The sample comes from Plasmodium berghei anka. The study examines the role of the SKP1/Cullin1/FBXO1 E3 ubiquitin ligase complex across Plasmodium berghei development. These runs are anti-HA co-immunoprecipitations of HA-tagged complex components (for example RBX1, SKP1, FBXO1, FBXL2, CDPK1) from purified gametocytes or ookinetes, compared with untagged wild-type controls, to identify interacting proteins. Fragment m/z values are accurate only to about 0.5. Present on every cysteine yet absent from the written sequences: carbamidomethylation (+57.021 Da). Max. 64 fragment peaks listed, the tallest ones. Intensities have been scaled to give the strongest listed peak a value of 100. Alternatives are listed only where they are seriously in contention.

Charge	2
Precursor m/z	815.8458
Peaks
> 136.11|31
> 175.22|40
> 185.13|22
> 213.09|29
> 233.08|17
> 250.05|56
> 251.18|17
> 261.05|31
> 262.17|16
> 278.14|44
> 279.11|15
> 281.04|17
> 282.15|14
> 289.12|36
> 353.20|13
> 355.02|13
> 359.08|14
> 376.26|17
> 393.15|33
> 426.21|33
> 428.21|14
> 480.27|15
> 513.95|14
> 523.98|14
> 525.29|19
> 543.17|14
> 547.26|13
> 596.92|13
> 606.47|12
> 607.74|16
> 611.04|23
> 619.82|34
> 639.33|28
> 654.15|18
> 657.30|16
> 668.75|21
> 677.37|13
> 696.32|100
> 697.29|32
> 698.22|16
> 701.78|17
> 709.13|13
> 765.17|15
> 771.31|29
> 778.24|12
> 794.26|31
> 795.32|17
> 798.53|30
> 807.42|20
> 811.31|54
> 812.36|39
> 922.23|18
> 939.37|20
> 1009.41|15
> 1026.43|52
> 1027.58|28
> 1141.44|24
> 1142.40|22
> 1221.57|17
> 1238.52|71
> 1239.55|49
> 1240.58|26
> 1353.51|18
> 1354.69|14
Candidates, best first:
1. NYDPDSQN(deam)GNVHNR | fairly confident, 95%
Mods: deamidation on N8 | Explained intensity: 55% | Bond coverage: 12 of 13 | Order taken from the database: N1-Y2
Fragment matches: y6 696.32; y11 1238.52; a2 250.05; y7 811.31; y9 1026.43; y11 isotope 1239.55; b2 278.14; y1 175.22; y2 289.12; y11++ 619.82; b3 393.15; y3 426.21; y6 isotope 697.29; Y immonium 136.11; b2-NH3 261.05; y9 isotope 1027.58; y5 639.33; y10 1141.44; y8 939.37; y4 525.29; y12 1353.51; y9-NH3 1009.41; y9++ 513.95; y12 isotope 1354.69; y12++ 677.37